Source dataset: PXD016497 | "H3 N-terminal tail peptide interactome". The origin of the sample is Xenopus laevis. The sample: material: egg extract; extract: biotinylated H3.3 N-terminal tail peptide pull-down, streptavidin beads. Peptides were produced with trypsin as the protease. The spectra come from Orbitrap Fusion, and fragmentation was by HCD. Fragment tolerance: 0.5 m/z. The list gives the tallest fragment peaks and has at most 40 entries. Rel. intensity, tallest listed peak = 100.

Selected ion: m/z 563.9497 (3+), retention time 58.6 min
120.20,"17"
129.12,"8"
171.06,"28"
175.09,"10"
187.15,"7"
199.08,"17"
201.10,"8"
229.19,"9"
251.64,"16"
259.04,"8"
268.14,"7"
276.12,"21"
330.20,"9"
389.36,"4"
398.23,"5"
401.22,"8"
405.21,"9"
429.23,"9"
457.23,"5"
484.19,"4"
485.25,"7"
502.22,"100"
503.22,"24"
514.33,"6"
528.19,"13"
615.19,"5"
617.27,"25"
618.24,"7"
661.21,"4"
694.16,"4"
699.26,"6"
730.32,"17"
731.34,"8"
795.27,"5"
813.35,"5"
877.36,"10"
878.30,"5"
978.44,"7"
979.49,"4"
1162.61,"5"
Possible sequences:
1. VVEEAPSTFLDPETR | 99%
Modified residues: none
Formula: C74H116N18O27
Mass error: +0.9 ppm
Cleavages seen: 11 of 14
Residues the ladder does not order: P6-S7
Ions assigned: 120.20: immonium F, 171.06: a2+, 175.09: y1+, 199.08: b2+, 229.19: b4++, 251.64: y4++, 259.04: y2-NH3+, 276.12: y2+, 398.23: b8-H2O++, 405.21: y3+, 429.23: a4+, 457.23: b4+, 484.19: y4-H2O+, 485.25: y4-NH3+, 502.22: y4+, 503.22: y4+ M+1, 528.19: b5+, 617.27: y5+, 618.24: y5+ M+1, 730.32: y6+, 731.34: y6+ M+1, 813.35: b8+, 877.36: y7+, 878.30: y7+ M+1, 978.44: y8+, 979.49: y8+ M+1, 1162.61: y10+